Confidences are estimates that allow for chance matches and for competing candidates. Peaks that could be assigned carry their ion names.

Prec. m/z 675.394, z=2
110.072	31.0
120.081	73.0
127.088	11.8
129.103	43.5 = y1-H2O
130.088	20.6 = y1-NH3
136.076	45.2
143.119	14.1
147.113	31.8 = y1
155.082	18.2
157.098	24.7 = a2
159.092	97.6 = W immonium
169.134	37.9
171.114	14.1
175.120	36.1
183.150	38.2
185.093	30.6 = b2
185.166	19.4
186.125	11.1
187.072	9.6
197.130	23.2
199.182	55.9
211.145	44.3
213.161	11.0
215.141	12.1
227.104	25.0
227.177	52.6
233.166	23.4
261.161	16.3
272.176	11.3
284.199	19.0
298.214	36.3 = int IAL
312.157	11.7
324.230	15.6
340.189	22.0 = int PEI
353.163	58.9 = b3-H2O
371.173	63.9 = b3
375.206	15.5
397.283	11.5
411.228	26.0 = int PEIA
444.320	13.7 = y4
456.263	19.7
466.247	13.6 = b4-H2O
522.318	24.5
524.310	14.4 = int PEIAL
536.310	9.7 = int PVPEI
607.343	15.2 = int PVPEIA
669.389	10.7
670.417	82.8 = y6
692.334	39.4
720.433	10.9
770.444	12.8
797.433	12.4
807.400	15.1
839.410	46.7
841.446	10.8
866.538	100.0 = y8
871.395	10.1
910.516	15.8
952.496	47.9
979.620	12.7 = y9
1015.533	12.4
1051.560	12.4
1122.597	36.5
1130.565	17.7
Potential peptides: {"PSWLPVPEIALK": "firm, 99%"}
Modified residues: none
Chemical formula: C66H104N14O16
Theoretical neutral mass: 1348.7755 Da
Bond coverage: 6 of 11
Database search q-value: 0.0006
Precursor neutral mass: 1348.773 Da

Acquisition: Protein cleavage by trypsin. The peptide ions were fragmented by HCD.